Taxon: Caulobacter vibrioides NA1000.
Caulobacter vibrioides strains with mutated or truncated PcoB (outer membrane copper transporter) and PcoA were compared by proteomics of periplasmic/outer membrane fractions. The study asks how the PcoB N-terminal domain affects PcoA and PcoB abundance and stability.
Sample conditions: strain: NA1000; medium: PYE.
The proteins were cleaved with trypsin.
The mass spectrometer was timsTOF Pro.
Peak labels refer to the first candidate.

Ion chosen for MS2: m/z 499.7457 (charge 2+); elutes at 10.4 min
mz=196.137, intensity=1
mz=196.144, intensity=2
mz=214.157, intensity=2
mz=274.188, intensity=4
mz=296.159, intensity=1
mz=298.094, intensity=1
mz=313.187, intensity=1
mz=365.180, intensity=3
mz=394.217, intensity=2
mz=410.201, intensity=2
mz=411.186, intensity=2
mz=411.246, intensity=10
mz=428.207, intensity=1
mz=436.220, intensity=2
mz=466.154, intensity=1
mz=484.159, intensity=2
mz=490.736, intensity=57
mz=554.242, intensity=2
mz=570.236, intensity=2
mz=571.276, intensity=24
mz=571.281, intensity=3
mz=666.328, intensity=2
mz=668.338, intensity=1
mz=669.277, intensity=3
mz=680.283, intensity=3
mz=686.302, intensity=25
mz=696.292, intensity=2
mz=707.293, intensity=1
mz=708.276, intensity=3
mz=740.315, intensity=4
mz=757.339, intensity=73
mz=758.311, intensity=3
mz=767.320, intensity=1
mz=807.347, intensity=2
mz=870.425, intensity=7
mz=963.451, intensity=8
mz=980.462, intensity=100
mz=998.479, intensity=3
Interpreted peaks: 214.157 a2, 274.188 y2, 296.159 b3-NH3, 298.094 int C[Carbamidomethyl]H, 313.187 b3, 394.217 y3-NH3, 410.201 b4-H2O, 411.186 b4-NH3, 411.246 y3, 484.159 int ADC[Carbamidomethyl]H, 490.736 prec-H2O 2+, 570.236 b5-H2O, 571.276 y4, 669.277 y5-NH3, 686.302 y5, 707.293 b6-H2O, 708.276 b6-NH3, 740.315 y6-NH3, 757.339 y6, 807.347 b7-NH3, 870.425 y7, 998.479 prec
Putative peptide: QIADC[Carbamidomethyl]HVR (prob. 0.99)
PTMs: carbamidomethylation on C5
Precursor mass error: +0.5 ppm
Matched intensity: 63%
Cleavages seen: 6 of 7
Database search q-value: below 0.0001
Protein match: Protein translocase subunit SecA (secA, B8H392)
Location: 431-438
Species: Caulobacter vibrioides
Observed mass: 997.477 Da